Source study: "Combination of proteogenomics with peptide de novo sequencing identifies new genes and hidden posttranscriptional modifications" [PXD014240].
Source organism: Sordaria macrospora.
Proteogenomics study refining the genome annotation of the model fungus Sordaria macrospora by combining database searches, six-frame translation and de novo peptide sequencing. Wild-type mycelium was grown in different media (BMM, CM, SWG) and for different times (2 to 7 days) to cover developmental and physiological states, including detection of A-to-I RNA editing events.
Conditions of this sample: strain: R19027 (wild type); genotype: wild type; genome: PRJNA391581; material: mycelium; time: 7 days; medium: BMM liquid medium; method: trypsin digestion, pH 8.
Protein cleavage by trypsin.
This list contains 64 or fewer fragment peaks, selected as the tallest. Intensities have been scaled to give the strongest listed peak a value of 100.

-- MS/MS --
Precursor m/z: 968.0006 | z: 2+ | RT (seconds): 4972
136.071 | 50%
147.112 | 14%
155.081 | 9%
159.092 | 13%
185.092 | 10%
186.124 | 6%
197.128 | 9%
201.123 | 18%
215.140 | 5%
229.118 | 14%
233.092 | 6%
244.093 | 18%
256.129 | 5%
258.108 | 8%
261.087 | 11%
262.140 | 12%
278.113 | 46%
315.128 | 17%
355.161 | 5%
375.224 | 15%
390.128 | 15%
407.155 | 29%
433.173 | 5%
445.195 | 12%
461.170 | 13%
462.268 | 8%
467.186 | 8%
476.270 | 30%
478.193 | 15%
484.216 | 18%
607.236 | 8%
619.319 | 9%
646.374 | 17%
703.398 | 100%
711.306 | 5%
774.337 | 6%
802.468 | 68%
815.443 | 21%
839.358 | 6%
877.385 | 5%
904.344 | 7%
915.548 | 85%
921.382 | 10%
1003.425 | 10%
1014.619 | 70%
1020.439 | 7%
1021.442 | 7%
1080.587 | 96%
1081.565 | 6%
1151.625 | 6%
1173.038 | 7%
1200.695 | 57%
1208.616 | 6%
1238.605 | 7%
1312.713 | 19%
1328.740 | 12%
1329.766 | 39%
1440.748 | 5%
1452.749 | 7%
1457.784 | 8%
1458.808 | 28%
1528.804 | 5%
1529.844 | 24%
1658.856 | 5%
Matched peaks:
- y1, 147.11
- immonium W, 159.09
- internal LT-H2O, 197.13
- internal LD-CO, 201.12
- internal LT, 215.14
- internal LD, 229.12
- internal NE, 244.09
- internal EQ, 258.11
- b2-NH3, 261.09
- y2, 262.14
- b2, 278.11
- internal NEA, 315.13
- y3, 375.22
- b3-NH3, 390.13
- b3, 407.16
- b4-NH3, 461.17
- y4, 476.27
- b4, 478.19
- b5, 607.24
- y6, 646.37
- y7, 703.40
- y8, 802.47
- b7-NH3, 904.34
- y9, 915.55
- b7, 921.38
- b8-NH3, 1003.43
- y10, 1014.62
- b8, 1020.44
- b8 isotope, 1021.44
- y11, 1200.70
- y12, 1328.74
- y13, 1457.78
Candidate: YNEAEQWVIVGGLTLDK, probability 99%
Elemental formula: C88H135N21O28 | Precursor error: +4.2 ppm | Bonds covered: 14 of 16 | Species: Sordaria macrospora | Observed mass: 1933.987 Da | Residues whose order the peaks leave open: Y1-N2, G12-L13